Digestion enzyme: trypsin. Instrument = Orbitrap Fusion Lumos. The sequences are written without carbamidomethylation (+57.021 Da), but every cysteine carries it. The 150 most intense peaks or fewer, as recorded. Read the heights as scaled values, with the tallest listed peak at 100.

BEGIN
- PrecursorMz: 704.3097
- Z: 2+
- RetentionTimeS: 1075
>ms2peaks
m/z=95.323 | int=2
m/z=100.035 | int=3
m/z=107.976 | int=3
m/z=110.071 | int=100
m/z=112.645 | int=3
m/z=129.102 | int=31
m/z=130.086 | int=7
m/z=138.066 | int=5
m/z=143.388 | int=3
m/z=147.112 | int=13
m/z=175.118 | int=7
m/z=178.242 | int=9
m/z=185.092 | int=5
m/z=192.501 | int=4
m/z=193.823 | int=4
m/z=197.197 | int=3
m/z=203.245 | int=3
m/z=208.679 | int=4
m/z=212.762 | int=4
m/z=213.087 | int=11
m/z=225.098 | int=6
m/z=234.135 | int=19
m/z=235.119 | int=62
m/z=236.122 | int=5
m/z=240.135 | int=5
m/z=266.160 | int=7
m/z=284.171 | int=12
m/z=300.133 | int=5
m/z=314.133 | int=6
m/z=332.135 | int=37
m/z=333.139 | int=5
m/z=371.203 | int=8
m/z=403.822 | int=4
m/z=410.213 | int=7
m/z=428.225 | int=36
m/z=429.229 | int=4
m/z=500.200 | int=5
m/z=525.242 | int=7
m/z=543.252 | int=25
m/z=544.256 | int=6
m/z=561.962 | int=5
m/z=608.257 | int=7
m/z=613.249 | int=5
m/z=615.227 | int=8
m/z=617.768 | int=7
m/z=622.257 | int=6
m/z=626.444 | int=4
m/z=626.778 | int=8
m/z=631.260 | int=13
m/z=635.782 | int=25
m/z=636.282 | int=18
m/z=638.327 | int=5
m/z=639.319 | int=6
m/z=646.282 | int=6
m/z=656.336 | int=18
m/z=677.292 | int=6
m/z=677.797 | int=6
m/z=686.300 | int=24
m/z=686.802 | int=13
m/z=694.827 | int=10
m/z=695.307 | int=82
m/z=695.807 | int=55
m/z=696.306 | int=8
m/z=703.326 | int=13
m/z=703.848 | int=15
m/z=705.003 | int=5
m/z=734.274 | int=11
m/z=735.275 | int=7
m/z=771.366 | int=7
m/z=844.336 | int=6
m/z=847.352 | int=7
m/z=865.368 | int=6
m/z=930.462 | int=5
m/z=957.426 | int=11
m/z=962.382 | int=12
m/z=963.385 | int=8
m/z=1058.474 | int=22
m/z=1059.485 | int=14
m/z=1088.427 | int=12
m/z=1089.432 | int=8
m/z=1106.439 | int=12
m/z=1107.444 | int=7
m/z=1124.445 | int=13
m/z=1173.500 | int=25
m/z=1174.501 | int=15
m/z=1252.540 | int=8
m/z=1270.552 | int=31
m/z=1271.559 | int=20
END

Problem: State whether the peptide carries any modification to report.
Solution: Yes, it bears deamidation on N9.

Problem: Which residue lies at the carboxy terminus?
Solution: Lysine, i.e. K.

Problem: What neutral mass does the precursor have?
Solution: The calculation (m/z − 1.00728) × 2 returns 1406.605 Da.

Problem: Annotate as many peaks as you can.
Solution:
immonium H 110.071
precursor-H2O++ 695.307
b2+ 235.119
precursor-H2O++ isotope 695.807
b3-H2O+ 332.135
y4+ 428.225
y12+ 1270.552
y1-H2O+ 129.102
y5+ 543.252
y11+ 1173.500
y12++ 635.782
y10+ 1058.474
y12+ isotope 1271.559
y6+ 656.336
y12++ isotope 636.282
y11+ isotope 1174.501
y10+ isotope 1059.485
b11+ 1124.445
y1+ 147.112
b12++ 631.260
b11-H2O+ 1106.439
y2+ 284.171
b9-H2O+ 962.382
y9+ 957.426
internal PD 213.087
b7-H2O+ 734.274
b9-H2O+ isotope 963.385
precursor-H2O++ 2nd isotope 696.306
y12-H2O+ 1252.540
internal PDTGED 615.227
y12-H2O++ 626.778
y3+ 371.203
y4-H2O+ 410.213
y5-H2O+ 525.242
y1-NH3+ 130.086
b7-H2O+ isotope 735.275
y7+ 771.366
b8-H2O+ 847.352
b11-H2O+ isotope 1107.444
y2-H2O+ 266.160
b8+ 865.368
internal SH 225.098
internal PDT 314.133
b12-H2O++ 622.257
y5+ isotope 544.256
internal PD-CO 185.092
b3-H2O+ isotope 333.139
y6-H2O+ 638.327
internal PDTGE 500.200
b2+ isotope 236.122
y4+ isotope 429.229

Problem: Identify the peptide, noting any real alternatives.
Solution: HPDTGEDLN(+0.98)GSHK (prob. 99%)

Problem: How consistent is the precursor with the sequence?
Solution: The m/z should be 704.3104 in theory, so the error is -1.0 ppm.

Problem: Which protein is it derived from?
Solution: DNA-directed RNA polymerase subunit beta' (rpoC, A0A2G9IHY2), residues 153 to 165.

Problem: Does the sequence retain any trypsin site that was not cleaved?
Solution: It has none.